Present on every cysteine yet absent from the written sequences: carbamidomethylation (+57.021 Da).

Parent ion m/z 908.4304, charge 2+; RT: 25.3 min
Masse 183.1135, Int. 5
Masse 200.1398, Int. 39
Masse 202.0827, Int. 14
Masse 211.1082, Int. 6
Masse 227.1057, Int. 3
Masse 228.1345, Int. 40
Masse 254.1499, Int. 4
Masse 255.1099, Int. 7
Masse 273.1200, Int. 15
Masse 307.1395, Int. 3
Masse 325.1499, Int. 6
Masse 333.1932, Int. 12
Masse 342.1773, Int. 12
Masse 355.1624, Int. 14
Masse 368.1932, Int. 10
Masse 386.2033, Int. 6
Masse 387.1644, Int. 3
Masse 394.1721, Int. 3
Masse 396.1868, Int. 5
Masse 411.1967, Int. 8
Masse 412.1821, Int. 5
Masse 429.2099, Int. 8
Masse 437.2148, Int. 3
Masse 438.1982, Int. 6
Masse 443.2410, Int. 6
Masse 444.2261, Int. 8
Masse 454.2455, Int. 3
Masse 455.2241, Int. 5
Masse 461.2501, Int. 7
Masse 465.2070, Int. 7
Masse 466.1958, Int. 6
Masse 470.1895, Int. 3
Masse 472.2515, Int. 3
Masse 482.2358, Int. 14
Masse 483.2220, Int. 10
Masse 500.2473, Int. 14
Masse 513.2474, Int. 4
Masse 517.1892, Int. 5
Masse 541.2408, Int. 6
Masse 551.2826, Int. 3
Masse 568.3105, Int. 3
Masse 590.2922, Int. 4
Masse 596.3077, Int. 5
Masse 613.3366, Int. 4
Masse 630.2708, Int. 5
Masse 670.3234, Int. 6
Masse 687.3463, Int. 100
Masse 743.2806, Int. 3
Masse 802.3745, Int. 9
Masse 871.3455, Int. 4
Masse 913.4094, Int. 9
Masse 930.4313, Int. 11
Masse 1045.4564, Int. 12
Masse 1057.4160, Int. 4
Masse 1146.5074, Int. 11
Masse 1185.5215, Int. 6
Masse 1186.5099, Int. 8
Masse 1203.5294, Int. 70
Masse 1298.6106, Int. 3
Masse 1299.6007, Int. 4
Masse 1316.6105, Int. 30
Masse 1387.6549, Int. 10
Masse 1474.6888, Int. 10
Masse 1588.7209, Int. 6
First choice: NLNSAIGTDQDPEQWK
Probability correct: 0.99
Competing matches: -
Theoretical neutral mass: 1814.8435 Da
Precursor error: +1.5 ppm
Matched intensity: 85%
Measured neutral mass: 1814.846 Da
Order taken from the database: N1-L2, W15-K16
Peak labels: a2 (200.1398), int NS (202.0827), b2-NH3 (211.1082), b2 (228.1345), int NSA-H2O (255.1099), int NSA (273.1200), b3-NH3 (325.1499), y2 (333.1932), b3 (342.1773), int PEQ (355.1624), int LNSA (386.2033), b4-H2O (411.1967), b4-NH3 (412.1821), b4 (429.2099), y3-H2O (443.2410), y3-NH3 (444.2261), y3 (461.2501), int QDPE (470.1895), a5 (472.2515), b5-H2O (482.2358), b5-NH3 (483.2220), b5 (500.2473), int PEQW (541.2408), y4 (590.2922), b6-NH3 (596.3077), b6 (613.3366), y5-NH3 (670.3234), y5 (687.3463), y6 (802.3745), y7-NH3 (913.4094), y7 (930.4313), y8 (1045.4564), y9 (1146.5074), y10-H2O (1185.5215), y10-NH3 (1186.5099), y10 (1203.5294), y11-H2O (1298.6106), y11-NH3 (1299.6007), y11 (1316.6105), y12 (1387.6549), y13 (1474.6888), y14 (1588.7209)

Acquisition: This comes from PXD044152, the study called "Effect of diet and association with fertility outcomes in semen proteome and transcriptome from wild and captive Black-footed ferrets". Source species: Mustela nigripes. Protease for the digest: trypsin.